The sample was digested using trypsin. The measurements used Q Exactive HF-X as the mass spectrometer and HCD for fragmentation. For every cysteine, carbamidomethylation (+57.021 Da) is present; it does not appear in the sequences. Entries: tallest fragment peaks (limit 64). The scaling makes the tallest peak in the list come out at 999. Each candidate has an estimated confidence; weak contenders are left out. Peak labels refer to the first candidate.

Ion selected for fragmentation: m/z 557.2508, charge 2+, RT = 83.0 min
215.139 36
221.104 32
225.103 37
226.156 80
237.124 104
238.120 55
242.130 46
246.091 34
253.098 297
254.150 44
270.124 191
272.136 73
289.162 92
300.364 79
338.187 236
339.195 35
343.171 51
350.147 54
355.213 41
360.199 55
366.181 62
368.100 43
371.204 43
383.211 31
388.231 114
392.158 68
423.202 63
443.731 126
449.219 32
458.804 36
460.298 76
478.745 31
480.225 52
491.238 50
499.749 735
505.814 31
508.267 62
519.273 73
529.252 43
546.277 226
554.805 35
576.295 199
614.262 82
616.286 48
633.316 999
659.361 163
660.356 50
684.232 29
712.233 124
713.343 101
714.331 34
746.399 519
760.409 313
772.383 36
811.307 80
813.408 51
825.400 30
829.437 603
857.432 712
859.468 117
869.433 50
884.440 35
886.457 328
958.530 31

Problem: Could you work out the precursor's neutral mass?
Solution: 1112.487 Da, found by subtracting 1.00728 from the m/z and multiplying the difference by 2.

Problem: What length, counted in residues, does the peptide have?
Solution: 9 residues in total.

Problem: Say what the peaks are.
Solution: 246.091 internal GGM, 270.124 b2-H3PO4, 272.136 y2-NH3, 289.162 y2, 368.100 b2, 371.204 y3-NH3, 383.211 b3-H3PO4, 388.231 y3, 508.267 precursor-H3PO4^2, 519.273 y4, 576.295 y5, 616.286 y6-NH3, 633.316 y6, 746.399 y7, 829.437 y8-H3PO4

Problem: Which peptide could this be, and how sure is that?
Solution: WT[+79.9663]LGGMVNR [near certain]

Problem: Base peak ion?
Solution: That's y6 at m/z 633.316, in other words the last 6 residues (GGMVNR), charge 1+.

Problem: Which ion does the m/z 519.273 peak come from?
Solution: The peak at m/z 519.273 is the ion y4, which here means the last 4 residues (MVNR), charge 1+.